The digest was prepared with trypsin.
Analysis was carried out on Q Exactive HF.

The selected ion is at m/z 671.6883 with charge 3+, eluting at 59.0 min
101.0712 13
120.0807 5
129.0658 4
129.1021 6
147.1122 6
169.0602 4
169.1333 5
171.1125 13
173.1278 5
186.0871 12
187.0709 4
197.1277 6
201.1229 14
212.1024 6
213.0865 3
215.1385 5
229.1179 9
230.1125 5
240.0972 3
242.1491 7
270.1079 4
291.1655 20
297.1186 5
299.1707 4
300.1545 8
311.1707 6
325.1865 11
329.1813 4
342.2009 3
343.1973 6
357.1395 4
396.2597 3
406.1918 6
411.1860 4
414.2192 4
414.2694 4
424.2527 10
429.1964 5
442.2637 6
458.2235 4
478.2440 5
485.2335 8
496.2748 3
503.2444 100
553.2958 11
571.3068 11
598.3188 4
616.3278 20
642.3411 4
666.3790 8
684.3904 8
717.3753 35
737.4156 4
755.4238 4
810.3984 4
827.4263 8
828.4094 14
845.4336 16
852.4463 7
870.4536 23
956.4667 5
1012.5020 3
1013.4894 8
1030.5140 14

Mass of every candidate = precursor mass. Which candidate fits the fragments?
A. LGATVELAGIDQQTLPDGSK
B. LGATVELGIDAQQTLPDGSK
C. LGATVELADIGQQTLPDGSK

C, i.e. LGATVELADIGQQTLPDGSK. Matches among the b and y ions: 14 for A, 13 for B and 16 for C.

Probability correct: 99%
Interpreted peaks:
* 101.0712 = imm Q
* 129.0658 = internal-GA
* 129.1021 = y1-H2O
* 147.1122 = y1
* 171.1125 = b2
* 173.1278 = internal-TV-CO
* 186.0871 = internal-GQ
* 187.0709 = internal-AD
* 197.1277 = internal-TL-H2O
* 201.1229 = internal-TV
* 212.1024 = internal-QT-H2O
* 213.0865 = internal-PD
* 215.1385 = internal-TL
* 229.1179 = internal-VE
* 230.1125 = internal-QT
* 242.1491 = b3
* 270.1079 = internal-PDG
* 291.1655 = y3
* 299.1707 = internal-IGQ
* 300.1545 = y6-NH3^2
* 325.1865 = b4-H2O
* 329.1813 = internal-GATV
* 342.2009 = internal-VEL
* 343.1973 = b4
* 357.1395 = internal-PDGS
* 406.1918 = y4
* 414.2192 = y8-H2O^2
* 414.2694 = a5
* 424.2527 = b5-H2O
* 429.1964 = internal-ELAD
* 442.2637 = b5
* 478.2440 = y9-H2O^2
* 485.2335 = y5-H2O
* 503.2444 = y5
* 553.2958 = b6-H2O
* 571.3068 = b6
* 598.3188 = y6-H2O
* 616.3278 = y6
* 666.3790 = b7-H2O
* 684.3904 = b7
* 717.3753 = y7
* 737.4156 = b8-H2O
* 755.4238 = b8
* 827.4263 = y8-H2O
* 828.4094 = y8-NH3
* 845.4336 = y8
* 852.4463 = b9-H2O
* 870.4536 = b9
* 956.4667 = y9-NH3
* 1012.5020 = y10-H2O
* 1013.4894 = y10-NH3
* 1030.5140 = y10